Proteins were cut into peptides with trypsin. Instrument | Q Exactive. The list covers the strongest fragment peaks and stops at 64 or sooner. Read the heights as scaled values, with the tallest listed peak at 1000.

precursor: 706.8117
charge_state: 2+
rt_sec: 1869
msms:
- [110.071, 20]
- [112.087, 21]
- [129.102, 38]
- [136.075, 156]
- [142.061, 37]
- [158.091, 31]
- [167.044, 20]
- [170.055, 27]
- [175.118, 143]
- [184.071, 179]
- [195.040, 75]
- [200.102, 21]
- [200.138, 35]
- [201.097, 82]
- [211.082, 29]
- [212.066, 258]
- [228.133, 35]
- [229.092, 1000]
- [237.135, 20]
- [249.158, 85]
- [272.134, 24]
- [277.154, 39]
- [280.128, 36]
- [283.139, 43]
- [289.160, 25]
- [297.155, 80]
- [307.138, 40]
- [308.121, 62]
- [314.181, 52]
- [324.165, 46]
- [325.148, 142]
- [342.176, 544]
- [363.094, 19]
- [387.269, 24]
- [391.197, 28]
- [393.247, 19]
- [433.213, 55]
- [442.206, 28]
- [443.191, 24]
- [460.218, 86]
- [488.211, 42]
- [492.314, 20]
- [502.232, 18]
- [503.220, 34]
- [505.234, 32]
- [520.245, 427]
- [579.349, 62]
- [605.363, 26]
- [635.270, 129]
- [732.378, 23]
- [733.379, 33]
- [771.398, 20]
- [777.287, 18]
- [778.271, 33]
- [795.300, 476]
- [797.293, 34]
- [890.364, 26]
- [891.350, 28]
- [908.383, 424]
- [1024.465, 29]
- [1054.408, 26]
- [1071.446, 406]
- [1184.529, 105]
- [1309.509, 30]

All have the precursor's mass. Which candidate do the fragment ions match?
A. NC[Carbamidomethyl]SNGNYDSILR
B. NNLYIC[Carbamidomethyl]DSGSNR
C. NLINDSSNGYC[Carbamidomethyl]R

It's B: NNLYIC[Carbamidomethyl]DSGSNR. Matches among the b and y ions: 1 for A, 12 for B and 2 for C.

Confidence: very high, 99%
Identified fragments:
112.087 → immonium R-NH3
136.075 → immonium Y
158.091 → y1-NH3
175.118 → y1
200.138 → int(NL-CO)
201.097 → a2
211.082 → b2-H2O
212.066 → b2-NH3
228.133 → int(NL)
229.092 → b2
249.158 → int(LY-CO)
272.134 → y2-NH3
277.154 → int(LY)
289.160 → y2
314.181 → a3
324.165 → b3-H2O
325.148 → b3-NH3
342.176 → b3
363.094 → int(C[Carbamidomethyl]DS)
391.197 → int(NLY)
433.213 → y4
488.211 → b4-NH3
502.232 → y5-H2O
503.220 → y5-NH3
505.234 → b4
520.245 → y5
635.270 → y6
777.287 → y7-H2O
778.271 → y7-NH3
795.300 → y7
891.350 → y8-NH3
908.383 → y8
1071.446 → y9
1184.529 → y10